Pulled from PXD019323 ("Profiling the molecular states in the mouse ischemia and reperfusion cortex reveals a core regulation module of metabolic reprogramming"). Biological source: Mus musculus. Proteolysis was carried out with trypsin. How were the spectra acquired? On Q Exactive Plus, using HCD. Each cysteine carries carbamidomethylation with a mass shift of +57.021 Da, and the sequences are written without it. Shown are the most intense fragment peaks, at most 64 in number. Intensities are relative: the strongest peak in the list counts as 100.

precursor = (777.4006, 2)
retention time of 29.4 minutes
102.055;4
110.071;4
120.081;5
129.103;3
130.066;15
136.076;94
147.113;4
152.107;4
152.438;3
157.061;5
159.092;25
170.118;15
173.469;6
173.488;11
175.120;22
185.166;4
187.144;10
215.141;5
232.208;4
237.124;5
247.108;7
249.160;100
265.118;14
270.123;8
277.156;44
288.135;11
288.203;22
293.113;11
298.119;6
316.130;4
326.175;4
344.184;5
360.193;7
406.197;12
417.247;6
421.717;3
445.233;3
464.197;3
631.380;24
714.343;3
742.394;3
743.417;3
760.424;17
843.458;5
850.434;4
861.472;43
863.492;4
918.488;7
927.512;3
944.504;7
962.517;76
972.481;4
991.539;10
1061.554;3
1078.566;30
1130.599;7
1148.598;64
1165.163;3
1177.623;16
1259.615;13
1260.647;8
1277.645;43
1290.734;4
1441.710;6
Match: LYEWTTEK[+86.0368]ELR
Est. probability: 0.90
Mods: hydroxyisobutyrylation on K8
Molecular formula: C71H108N16O23
Calculated mass: 1552.7773 Da
Precursor error: +6.0 ppm
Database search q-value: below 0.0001
Protein match: DNA damage-binding protein 1 (Ddb1, Q3U1J4)
Species: Mus musculus
Precursor neutral mass: 1552.787 Da
Residues whose order the peaks leave open: L1-Y2
Peaks accounted for:
175.120	y1
288.203	y2
417.247	y3
631.380	y4
760.424	y5
861.472	y6
962.517	y7
1148.598	y8
1277.645	y9
277.156	b2
406.197	b3
843.458	y6-18
944.504	y7-18
249.160	a2
265.118	int YE-28
270.123	int WT-18
288.135	int WT
293.113	int YE
298.119	int EW-18
316.130	int EW
326.175	int EK[+86.0368]-18
344.184	int EK[+86.0368]
445.233	int TEK[+86.0368]
102.055	E immonium
136.076	Y immonium
159.092	W immonium